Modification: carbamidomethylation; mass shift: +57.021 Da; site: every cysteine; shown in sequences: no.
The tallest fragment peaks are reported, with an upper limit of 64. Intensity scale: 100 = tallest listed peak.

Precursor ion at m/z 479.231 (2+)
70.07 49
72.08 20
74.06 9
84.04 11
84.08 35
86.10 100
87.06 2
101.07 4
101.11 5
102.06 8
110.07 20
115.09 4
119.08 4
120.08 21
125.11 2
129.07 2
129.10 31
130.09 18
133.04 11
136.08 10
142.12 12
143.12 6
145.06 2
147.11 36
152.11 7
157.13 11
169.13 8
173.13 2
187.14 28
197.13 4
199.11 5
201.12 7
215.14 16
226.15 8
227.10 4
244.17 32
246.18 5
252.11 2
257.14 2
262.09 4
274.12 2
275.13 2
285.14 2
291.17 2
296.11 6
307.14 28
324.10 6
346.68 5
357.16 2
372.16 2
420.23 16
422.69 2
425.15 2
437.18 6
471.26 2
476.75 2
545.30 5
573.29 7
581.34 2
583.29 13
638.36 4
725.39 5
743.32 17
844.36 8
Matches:
- LTCYICK, 0.50
- LTCYLCK, 0.50
These differ only by I and L, which have the same mass.
Measured neutral mass: 956.447 Da
Labelled peaks for the leading candidate:
immonium T	74.06
immonium K-NH3	84.08
immonium L/I	86.10
immonium K	101.11
y(1)-H2O	129.10
y(1)-NH3	130.09
immonium C(cam)	133.04
immonium Y	136.08
y(1)	147.11
a(2)	187.14
b(2)-H2O	197.13
b(2)	215.14
TC internal	262.09
IC internal	274.12
CY-CO internal	296.11
y(2)	307.14
CY internal	324.10
b(3)-H2O	357.16
y(5)^2	372.16
y(3)	420.23
y(6)^2	422.69
CYI internal	437.18
y(4)	583.29
y(5)	743.32
y(6)	844.36

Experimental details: The sample is from Homo sapiens. Sample details: strain: U2OS; treatment: hydroxyurea; time: 2 h; extract: His10-SUMO-2 conjugate purification (denaturing). Peptides were produced with trypsin as the protease. Fragmentation mode: HCD.